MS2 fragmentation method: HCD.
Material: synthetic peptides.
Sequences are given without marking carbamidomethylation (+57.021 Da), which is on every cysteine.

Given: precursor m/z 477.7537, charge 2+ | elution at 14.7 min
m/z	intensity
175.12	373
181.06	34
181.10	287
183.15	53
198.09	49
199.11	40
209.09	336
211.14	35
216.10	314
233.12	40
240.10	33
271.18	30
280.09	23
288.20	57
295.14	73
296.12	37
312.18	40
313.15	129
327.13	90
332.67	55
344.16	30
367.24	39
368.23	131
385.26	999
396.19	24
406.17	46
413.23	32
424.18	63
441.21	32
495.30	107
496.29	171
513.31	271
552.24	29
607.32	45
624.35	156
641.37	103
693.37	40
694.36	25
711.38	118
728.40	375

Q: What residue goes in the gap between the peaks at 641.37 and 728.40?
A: The residue matching the gap of 87.03 is serine (S), residue mass 87.03.

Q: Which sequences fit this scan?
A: EPSQQPIR, very high, 99%

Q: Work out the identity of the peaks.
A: {"y3": 385.26, "y6": 728.40, "y1": 175.12, "b2-H2O": 209.09, "int(SQ)": 216.10, "y4": 513.31, "y4-NH3": 496.29, "y5-NH3": 624.35, "y3-NH3": 368.23, "int(PSQ)": 313.15, "y6-NH3": 711.38, "y4-H2O": 495.30, "y5": 641.37, "int(PSQ-H2O)": 295.14, "b4-H2O": 424.18, "y2": 288.20, "int(PI-CO)": 183.15, "int(SQ-H2O)": 198.09, "a2": 199.11, "y3-H2O": 367.24, "b3-H2O": 296.12, "int(PI)": 211.14, "int(PSQQ)": 441.21, "y7 2+": 413.23, "int(SQQ)": 344.16, "y2-NH3": 271.18, "b5-H2O": 552.24}

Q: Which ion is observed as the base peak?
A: You are looking at y3 at m/z 385.26, which corresponds to the last 3 residues (PIR), charge 1+.